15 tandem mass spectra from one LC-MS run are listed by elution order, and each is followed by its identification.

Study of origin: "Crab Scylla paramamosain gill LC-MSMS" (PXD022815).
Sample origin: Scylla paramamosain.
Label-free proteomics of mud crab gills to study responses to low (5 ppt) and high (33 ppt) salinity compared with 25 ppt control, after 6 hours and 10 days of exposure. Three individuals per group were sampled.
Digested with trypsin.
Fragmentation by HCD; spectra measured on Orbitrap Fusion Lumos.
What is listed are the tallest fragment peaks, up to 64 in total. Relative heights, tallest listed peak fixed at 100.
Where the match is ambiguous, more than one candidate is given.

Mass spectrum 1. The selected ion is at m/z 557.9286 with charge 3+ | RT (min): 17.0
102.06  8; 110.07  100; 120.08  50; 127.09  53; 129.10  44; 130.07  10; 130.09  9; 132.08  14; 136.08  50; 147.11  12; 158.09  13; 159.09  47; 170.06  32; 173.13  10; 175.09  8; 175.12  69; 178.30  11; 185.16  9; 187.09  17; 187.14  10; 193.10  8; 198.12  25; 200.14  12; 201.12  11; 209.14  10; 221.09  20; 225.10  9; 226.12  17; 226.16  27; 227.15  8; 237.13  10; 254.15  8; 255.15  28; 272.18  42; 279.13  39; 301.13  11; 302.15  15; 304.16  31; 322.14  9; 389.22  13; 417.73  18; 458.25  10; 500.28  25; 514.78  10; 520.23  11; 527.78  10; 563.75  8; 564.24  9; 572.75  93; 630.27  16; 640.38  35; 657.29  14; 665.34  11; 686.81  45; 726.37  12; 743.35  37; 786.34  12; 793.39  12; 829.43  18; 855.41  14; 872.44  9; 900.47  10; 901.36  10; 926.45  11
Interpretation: WIIDSRDEHSEER
Confidence: 99%
Alternative assignments: n/a
Matched peaks: 175.12 [y1 +R], 304.16 [y2 +E], 520.23 [y4 +SE], 657.29 [y5 +H], 786.34 [y6 +E], 901.36 [y7 +D], 572.75 [y9(2+) +SR], 630.27 [y10(2+) +D], 686.81 [y11(2+) +I], 743.35 [y12(2+) +I], 158.09 [y1-NH3], 563.75 [y9-H2O(2+)], 564.24 [y9-NH3(2+)], 272.18 [a2], 225.10 [HS internal], 102.06 [Imm-E], 110.07 [Imm-H], 159.09 [Imm-W]

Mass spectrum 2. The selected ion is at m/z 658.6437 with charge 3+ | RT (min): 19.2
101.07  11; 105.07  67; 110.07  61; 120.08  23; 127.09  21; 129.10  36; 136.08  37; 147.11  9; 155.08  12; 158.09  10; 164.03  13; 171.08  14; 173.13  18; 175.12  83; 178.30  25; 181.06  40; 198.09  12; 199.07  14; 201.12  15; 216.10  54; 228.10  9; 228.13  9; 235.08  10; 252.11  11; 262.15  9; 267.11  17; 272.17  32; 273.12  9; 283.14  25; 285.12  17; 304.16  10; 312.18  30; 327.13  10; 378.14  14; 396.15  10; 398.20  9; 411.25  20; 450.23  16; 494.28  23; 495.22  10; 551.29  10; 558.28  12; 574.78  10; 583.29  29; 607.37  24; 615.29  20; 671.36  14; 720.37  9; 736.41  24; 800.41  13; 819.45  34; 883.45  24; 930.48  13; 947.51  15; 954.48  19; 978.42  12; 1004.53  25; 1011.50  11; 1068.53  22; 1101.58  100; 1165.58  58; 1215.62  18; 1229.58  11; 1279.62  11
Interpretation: SQGGTSLNPGQM(+15.99)ELM(+15.99)VHR
Confidence: 98%
Alternative assignments: n/a
Matched peaks: 175.12 [y1 +R], 312.18 [y2 +H], 411.25 [y3 +V], 558.28 [y4 +M(+15.99)], 671.36 [y5 +L], 800.41 [y6 +E], 1229.58 [y10], 615.29 [y10(2+)], 216.10 [b2 +SQ], 273.12 [b3 +G], 158.09 [y1-NH3], 494.28 [y4-CH4SO], 607.37 [y5-CH4SO], 736.41 [y6-CH4SO], 883.45 [y7-CH4SO], 1011.50 [y8-CH4SO], 1068.53 [y9-CH4SO], 1165.58 [y10-CH4SO], 583.29 [y10-CH4SO(2+)], 1279.62 [y11-CH4SO], 198.09 [b2-H2O], 199.07 [b2-NH3], 283.14 [PGQ internal], 101.07 [Imm-Q], 110.07 [Imm-H]

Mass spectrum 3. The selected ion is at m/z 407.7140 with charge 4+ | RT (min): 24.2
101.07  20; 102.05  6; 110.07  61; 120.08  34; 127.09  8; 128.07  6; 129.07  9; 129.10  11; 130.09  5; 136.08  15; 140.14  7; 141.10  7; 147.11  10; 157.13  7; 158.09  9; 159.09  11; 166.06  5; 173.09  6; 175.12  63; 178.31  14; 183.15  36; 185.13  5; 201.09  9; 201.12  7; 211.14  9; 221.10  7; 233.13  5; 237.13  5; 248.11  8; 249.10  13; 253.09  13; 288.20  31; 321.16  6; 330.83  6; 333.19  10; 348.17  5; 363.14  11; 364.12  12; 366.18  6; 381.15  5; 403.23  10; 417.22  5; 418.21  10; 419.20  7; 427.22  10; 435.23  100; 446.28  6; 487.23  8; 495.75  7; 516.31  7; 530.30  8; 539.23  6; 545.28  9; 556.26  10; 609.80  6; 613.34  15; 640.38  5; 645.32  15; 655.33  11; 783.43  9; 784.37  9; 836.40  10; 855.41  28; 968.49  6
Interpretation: GAPIAEVHFRDPYR
Confidence: 99%
Alternative assignments: n/a
Matched peaks: 175.12 [y1 +R], 435.23 [y3 +PY], 427.22 [y6(2+) +FRD], 495.75 [y7(2+) +H], 330.83 [y7(3+)], 545.28 [y8(2+) +V], 609.80 [y9(2+) +E], 645.32 [y10(2+) +A], 129.07 [b2 +GA], 158.09 [y1-NH3], 321.16 [y2-NH3], 417.22 [y3-H2O], 418.21 [y3-NH3], 836.40 [y6-NH3], 487.23 [y7-NH3(2+)], 101.07 [a2], 157.13 [IA-CO internal], 173.09 [AE-CO internal], 183.15 [PI-CO internal], 185.13 [IA internal], 201.09 [AE internal], 211.14 [PI internal], 237.13 [VH internal], 348.17 [EVH-H2O internal], 366.18 [EVH internal], 419.20 [FRD internal], 556.26 [HFRD internal], 102.05 [Imm-E], 110.07 [Imm-H], 120.08 [Imm-F], 136.08 [Imm-Y]

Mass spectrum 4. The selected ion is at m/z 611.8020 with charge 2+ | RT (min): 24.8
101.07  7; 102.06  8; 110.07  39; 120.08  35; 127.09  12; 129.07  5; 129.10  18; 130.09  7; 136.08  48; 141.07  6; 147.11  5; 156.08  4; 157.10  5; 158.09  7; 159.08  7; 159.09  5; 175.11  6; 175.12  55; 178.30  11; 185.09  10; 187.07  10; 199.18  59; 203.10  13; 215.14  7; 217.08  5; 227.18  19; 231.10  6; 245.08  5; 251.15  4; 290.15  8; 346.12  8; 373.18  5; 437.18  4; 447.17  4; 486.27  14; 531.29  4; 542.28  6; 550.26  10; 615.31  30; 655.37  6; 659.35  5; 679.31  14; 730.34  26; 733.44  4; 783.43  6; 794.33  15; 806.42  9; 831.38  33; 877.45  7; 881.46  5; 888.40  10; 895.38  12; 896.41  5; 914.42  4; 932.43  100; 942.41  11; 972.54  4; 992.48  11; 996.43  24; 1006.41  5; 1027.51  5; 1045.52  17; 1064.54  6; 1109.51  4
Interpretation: ILTTDELM(+15.99)DR
Confidence: 99%
Alternative assignments: n/a
Matched peaks: 175.12 [y1 +R], 290.15 [y2 +D], 437.18 [y3 +M(+15.99)], 550.26 [y4 +L], 679.31 [y5 +E], 794.33 [y6 +D], 895.38 [y7 +T], 996.43 [y8 +T], 1109.51 [y9 +L], 227.18 [b2 +IL], 158.09 [y1-NH3], 373.18 [y3-CH4SO], 486.27 [y4-CH4SO], 615.31 [y5-CH4SO], 730.34 [y6-CH4SO], 831.38 [y7-CH4SO], 932.43 [y8-CH4SO], 1045.52 [y9-CH4SO], 199.18 [a2], 346.12 [TDE internal], 447.17 [TTDE internal], 102.06 [Imm-E]

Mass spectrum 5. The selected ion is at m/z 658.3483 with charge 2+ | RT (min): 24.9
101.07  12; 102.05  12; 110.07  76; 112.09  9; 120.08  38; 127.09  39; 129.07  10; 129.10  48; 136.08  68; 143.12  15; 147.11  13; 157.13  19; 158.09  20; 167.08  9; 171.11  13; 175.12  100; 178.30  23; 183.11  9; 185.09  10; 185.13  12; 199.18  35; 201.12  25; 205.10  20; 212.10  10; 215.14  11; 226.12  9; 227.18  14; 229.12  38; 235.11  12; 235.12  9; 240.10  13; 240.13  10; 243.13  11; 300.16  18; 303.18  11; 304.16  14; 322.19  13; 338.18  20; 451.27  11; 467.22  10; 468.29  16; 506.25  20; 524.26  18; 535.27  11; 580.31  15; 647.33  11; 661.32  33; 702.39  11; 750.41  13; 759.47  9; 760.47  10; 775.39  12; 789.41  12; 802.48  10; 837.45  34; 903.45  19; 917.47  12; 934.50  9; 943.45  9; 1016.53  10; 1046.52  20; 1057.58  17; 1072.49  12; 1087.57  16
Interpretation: VEALQQTLEER
Confidence: 99%
Alternative assignments: n/a
Matched peaks: 175.12 [y1 +R], 304.16 [y2 +E], 647.33 [y5 +TLE], 775.39 [y6 +Q], 903.45 [y7 +Q], 1016.53 [y8 +L], 1087.57 [y9 +A], 229.12 [b2 +VE], 300.16 [b3 +A], 158.09 [y1-NH3], 201.12 [a2], 101.07 [Imm-Q], 102.05 [Imm-E], 112.09 [Imm-R-NH3]

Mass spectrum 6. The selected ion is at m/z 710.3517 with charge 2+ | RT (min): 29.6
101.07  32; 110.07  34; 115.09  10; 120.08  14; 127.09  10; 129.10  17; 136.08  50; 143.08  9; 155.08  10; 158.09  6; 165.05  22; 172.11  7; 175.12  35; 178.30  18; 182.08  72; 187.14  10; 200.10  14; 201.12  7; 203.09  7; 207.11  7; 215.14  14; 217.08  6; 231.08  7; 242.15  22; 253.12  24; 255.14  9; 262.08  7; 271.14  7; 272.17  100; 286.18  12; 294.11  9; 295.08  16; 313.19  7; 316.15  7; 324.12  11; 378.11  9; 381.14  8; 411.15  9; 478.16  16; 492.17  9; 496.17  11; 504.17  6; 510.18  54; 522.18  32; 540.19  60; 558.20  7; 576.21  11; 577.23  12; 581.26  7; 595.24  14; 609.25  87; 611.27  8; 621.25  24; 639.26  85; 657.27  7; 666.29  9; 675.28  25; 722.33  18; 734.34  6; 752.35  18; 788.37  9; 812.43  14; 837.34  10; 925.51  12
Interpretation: M(+15.99)M(+15.99)TVLGPIASDPR
Confidence: 90%
Alternative assignments: n/a
Matched peaks: 175.12 [y1 +R], 272.17 [y2 +P], 812.43 [y8], 925.51 [y9 +L], 295.08 [b2 +M(+15.99)M(+15.99)], 158.09 [y1-NH3], 255.14 [y2-NH3], 231.08 [b2-CH4SO], 378.11 [b3-H2O]

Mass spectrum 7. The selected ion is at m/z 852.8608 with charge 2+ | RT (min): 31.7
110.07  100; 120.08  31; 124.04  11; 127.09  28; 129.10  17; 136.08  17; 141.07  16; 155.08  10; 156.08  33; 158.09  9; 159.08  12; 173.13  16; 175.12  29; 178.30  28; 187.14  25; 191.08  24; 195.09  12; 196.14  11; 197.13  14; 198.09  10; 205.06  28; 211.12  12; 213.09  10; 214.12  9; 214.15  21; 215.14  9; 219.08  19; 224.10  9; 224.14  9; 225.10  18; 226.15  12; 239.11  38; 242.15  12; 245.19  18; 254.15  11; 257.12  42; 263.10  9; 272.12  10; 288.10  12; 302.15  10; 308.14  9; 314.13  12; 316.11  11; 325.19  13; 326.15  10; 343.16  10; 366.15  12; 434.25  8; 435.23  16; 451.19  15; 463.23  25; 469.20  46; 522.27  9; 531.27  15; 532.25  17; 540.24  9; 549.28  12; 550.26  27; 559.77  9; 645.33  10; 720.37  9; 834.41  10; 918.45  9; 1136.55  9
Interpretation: M(+15.99)AFDEAAAAAEAAPDTH
Confidence: 90%
Alternative assignments: n/a
Matched peaks: 156.08 [y1 +H], 257.12 [y2 +T], 469.20 [y4 +PD], 540.24 [y5 +A], 219.08 [b2 +M(+15.99)A], 366.15 [b3 +F], 239.11 [y2-H2O], 451.19 [y4-H2O], 155.08 [b2-CH4SO], 302.15 [b3-CH4SO], 191.08 [a2], 214.12 [AAA internal], 272.12 [EAA internal], 314.13 [PDT internal], 316.11 [DEA internal], 343.16 [EAAA internal], 110.07 [Imm-H], 120.08 [Imm-F]

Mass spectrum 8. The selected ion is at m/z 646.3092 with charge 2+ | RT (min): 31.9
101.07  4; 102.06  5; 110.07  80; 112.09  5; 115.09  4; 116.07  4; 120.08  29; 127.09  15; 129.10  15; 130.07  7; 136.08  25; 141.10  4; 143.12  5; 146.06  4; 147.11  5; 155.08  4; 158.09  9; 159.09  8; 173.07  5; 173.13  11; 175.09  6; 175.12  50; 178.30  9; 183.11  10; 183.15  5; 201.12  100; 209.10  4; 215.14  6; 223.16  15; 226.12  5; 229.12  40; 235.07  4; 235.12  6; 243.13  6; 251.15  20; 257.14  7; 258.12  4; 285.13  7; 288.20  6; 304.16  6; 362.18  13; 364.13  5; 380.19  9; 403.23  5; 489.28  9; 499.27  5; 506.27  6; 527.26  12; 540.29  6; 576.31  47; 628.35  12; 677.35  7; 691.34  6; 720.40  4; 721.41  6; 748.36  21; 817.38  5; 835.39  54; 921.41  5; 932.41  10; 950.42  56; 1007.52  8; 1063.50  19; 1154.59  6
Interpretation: DLLDSGDSGSGLR
Confidence: 99%
Alternative assignments: n/a
Matched peaks: 175.12 [y1 +R], 288.20 [y2 +L], 489.28 [y5 +GSG], 576.31 [y6 +S], 691.34 [y7 +D], 748.36 [y8 +G], 835.39 [y9 +S], 950.42 [y10 +D], 1063.50 [y11 +L], 229.12 [b2 +DL], 158.09 [y1-NH3], 817.38 [y9-H2O], 932.41 [y10-H2O], 201.12 [a2], 112.09 [Imm-R-NH3]

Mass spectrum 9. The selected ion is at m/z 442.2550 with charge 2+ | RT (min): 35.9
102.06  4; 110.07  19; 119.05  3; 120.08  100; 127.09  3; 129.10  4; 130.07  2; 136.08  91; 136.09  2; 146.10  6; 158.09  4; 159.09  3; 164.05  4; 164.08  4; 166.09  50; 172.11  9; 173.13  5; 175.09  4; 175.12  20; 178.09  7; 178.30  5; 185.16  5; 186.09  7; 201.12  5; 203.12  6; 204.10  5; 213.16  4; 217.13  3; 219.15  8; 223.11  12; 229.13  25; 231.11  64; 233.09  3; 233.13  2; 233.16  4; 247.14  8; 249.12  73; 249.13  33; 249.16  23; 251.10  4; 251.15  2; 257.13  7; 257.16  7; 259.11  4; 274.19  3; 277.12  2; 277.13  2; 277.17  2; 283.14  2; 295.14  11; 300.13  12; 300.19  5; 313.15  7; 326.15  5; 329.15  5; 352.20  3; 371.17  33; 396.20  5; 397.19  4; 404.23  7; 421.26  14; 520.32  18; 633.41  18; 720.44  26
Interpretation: YSLVFVR
Confidence: 99%
Alternative assignments: n/a
Matched peaks: 175.12 [y1 +R], 274.19 [y2 +V], 421.26 [y3 +F], 520.32 [y4 +V], 633.41 [y5 +L], 720.44 [y6 +S], 251.10 [b2 +YS], 158.09 [y1-NH3], 257.16 [y2-NH3], 404.23 [y3-NH3], 233.09 [b2-H2O], 223.11 [a2], 300.19 [SLV internal], 120.08 [Imm-F], 136.08 [Imm-Y]

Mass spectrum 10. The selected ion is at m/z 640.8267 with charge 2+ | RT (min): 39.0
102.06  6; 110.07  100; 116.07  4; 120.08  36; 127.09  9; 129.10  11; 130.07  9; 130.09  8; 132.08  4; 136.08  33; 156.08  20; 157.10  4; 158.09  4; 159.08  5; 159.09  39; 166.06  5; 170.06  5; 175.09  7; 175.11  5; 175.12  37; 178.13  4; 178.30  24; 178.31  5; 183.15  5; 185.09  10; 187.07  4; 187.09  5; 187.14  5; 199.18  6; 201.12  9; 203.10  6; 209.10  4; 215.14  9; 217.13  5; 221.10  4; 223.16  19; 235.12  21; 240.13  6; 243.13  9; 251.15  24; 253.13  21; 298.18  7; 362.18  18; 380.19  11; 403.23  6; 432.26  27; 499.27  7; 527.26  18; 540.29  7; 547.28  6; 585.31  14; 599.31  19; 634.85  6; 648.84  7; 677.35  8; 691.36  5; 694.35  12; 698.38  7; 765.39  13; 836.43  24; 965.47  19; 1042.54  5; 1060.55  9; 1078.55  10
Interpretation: TTLEAAFDGISR
Confidence: 99%
Alternative assignments: n/a
Matched peaks: 175.12 [y1 +R], 432.26 [y4 +GIS], 547.28 [y5 +D], 694.35 [y6 +F], 765.39 [y7 +A], 836.43 [y8 +A], 965.47 [y9 +E], 1078.55 [y10 +L], 203.10 [b2 +TT], 158.09 [y1-NH3], 185.09 [b2-H2O], 298.18 [b3-H2O], 175.11 [a2], 102.06 [Imm-E], 120.08 [Imm-F]

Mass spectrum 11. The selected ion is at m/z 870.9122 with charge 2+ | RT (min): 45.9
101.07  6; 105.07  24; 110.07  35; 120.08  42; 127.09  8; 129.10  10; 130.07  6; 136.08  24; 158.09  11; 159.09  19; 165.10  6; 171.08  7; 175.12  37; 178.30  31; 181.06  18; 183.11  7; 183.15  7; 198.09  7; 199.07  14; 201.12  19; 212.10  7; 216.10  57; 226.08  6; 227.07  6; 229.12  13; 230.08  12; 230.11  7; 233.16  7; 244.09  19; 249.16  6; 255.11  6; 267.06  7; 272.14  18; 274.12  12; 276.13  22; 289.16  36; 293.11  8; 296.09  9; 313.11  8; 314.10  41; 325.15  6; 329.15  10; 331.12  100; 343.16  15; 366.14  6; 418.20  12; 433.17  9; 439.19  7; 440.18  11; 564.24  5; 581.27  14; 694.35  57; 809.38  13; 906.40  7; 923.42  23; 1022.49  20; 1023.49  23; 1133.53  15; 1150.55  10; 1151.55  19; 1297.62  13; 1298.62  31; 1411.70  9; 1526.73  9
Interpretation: SQDLFQVNDLYENR
Confidence: 99%
Alternative assignments: n/a
Matched peaks: 175.12 [y1 +R], 289.16 [y2 +N], 418.20 [y3 +E], 581.27 [y4 +Y], 694.35 [y5 +L], 809.38 [y6 +D], 923.42 [y7 +N], 1022.49 [y8 +V], 1150.55 [y9 +Q], 1297.62 [y10 +F], 216.10 [b2 +SQ], 331.12 [b3 +D], 158.09 [y1-NH3], 272.14 [y2-NH3], 564.24 [y4-NH3], 906.40 [y7-NH3], 1133.53 [y9-NH3], 198.09 [b2-H2O], 199.07 [b2-NH3], 313.11 [b3-H2O], 314.10 [b3-NH3], 201.12 [DL-CO internal], 229.12 [DL internal], 230.08 [ND internal], 244.09 [QD internal], 276.13 [FQ internal], 293.11 [YE internal], 329.15 [VND internal], 343.16 [NDL internal], 101.07 [Imm-Q], 120.08 [Imm-F], 136.08 [Imm-Y], 1023.49 [y8+i]

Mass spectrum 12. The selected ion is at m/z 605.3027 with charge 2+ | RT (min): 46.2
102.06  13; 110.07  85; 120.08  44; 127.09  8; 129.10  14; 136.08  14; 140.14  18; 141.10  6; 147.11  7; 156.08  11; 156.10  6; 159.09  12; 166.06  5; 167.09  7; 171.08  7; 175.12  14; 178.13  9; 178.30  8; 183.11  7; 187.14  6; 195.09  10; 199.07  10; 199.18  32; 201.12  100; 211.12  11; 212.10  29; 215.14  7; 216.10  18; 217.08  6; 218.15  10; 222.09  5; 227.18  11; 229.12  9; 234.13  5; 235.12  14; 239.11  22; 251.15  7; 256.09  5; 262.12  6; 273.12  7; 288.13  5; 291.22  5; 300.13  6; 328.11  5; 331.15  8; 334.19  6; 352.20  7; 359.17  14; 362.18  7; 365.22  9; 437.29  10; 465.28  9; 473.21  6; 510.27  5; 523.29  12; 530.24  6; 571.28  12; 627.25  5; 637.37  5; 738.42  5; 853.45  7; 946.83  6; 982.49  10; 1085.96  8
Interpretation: DIEDTLGTFAK
Confidence: 99%
Alternative assignments: n/a
Matched peaks: 147.11 [y1 +K], 218.15 [y2 +A], 365.22 [y3 +F], 523.29 [y5 +GT], 229.12 [b2 +DI], 129.10 [y1-H2O], 201.12 [a2], 102.06 [Imm-E], 120.08 [Imm-F]

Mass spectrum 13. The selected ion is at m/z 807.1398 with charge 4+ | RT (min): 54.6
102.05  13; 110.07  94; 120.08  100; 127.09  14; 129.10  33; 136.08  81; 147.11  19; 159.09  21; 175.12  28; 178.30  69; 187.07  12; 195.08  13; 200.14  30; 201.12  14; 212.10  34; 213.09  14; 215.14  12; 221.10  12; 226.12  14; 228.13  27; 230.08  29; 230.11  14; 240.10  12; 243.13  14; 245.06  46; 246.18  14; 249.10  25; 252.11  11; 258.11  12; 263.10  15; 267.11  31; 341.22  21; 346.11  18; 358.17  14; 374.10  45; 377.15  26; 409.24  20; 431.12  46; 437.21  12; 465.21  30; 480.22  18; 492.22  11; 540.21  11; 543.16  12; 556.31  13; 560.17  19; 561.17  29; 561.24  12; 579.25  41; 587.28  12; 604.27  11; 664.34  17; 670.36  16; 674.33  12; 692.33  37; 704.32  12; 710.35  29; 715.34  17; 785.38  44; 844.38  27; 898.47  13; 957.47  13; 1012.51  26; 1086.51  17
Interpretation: EHKDSLPPYTQQELEFDGVNIDNFYVK
Confidence: 90%
Alternative assignments: n/a
Matched peaks: 147.11 [y1 +K], 246.18 [y2 +V], 409.24 [y3 +Y], 556.31 [y4 +F], 670.36 [y5 +N], 785.38 [y6 +D], 898.47 [y7 +I], 1012.51 [y8 +N], 267.11 [b2 +EH], 710.35 [b6], 129.10 [y1-H2O], 249.10 [b2-H2O], 492.22 [b4-H2O], 579.25 [b5-H2O], 692.33 [b6-H2O], 102.05 [a1], 200.14 [NI-CO internal], 201.12 [SL internal], 212.10 [TQ-H2O internal], 215.14 [EL-CO internal], 228.13 [NI internal], 230.08 [DN internal], 230.11 [TQ internal], 240.10 [QE-H2O internal], 243.13 [EL internal], 258.11 [QE internal], 263.10 [FD internal], 358.17 [PPY internal], 377.15 [DNF internal], 540.21 [DNFY internal], 587.28 [PPYTQ internal], 715.34 [PPYTQQ internal], 110.07 [Imm-H], 120.08 [Imm-F], 136.08 [Imm-Y]

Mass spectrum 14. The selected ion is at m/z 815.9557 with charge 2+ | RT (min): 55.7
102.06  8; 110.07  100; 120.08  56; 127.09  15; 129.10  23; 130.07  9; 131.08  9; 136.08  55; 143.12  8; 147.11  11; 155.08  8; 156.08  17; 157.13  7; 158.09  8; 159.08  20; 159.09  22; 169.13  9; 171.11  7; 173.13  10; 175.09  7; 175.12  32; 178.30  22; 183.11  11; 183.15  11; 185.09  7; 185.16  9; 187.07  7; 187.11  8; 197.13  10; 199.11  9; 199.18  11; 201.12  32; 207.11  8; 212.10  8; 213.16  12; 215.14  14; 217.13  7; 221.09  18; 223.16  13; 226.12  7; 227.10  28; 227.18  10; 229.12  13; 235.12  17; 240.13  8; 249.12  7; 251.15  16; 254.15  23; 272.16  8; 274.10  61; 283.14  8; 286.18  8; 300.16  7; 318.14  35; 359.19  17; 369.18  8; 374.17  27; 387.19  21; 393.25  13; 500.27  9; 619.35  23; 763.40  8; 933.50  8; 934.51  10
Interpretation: SADILVVGIGSPEFVK
Confidence: 99%
Alternative assignments: n/a
Matched peaks: 147.11 [y1 +K], 393.25 [y3 +FV], 619.35 [y5 +PE], 763.40 [y7 +GS], 933.50 [y9 +GI], 159.08 [b2 +SA], 274.10 [b3 +D], 387.19 [b4 +I], 500.27 [b5 +L], 129.10 [y1-H2O], 369.18 [b4-H2O], 131.08 [a2], 359.19 [a4], 300.16 [ADI internal], 374.17 [PEF internal], 102.06 [Imm-E], 120.08 [Imm-F]

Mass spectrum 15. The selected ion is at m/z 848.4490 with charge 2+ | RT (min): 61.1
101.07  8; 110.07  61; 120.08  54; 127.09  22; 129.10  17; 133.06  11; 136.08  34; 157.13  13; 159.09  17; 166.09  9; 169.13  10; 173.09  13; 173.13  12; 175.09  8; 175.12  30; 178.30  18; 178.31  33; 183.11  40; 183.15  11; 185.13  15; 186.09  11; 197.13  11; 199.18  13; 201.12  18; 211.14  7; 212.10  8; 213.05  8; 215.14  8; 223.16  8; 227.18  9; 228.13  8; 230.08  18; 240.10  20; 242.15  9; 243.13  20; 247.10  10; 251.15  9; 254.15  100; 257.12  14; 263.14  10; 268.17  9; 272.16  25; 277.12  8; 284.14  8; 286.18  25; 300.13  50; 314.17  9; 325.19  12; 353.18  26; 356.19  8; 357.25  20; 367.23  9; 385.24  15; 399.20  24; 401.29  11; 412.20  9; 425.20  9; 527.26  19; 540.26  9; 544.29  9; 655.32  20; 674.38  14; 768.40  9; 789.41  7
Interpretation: (-17.03)-QQLEALQLDTGDLLR
Confidence: 90%
Alternative assignments: n/a
Matched peaks: 175.12 [y1 +R], 401.29 [y3 +LL], 674.38 [y6 +TGD], 789.41 [y7 +D], 240.10 [b2 +(-17.03)-QQ], 353.18 [b3 +L], 212.10 [a2], 325.19 [a3], 101.07 [Imm-Q]